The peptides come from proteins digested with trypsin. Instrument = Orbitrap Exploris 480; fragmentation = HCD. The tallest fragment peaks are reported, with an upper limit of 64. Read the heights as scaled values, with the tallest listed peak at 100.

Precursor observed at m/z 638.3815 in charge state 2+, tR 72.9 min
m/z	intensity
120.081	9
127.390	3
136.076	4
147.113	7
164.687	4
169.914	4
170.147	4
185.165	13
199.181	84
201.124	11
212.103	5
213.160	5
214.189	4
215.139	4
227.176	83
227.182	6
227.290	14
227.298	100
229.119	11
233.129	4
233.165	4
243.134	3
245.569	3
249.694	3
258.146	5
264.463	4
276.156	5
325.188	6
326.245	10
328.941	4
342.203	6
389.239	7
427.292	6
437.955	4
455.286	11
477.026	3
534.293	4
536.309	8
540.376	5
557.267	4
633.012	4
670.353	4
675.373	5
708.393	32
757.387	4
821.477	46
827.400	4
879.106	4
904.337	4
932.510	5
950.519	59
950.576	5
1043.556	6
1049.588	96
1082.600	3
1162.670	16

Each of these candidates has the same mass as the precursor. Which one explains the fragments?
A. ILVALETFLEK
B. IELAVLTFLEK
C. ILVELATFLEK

Selected: C, ILVELATFLEK. The number of matched b and y ions is 9 for A, 6 for B and 12 for C.

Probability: 99%
Identified fragments:
120.081  imm. F
147.113  y1
185.165  internal LV-CO
199.181  a2
201.124  internal VE-CO
213.160  internal LV
215.139  internal EL-CO
227.176  b2
229.119  internal VE
243.134  internal EL
258.146  y2-H2O
276.156  y2
326.245  b3
342.203  internal LVE
389.239  y3
427.292  a4
455.286  b4
536.309  y4
708.393  y6
821.477  y7
932.510  y8-H2O
950.519  y8
1049.588  y9
1162.670  y10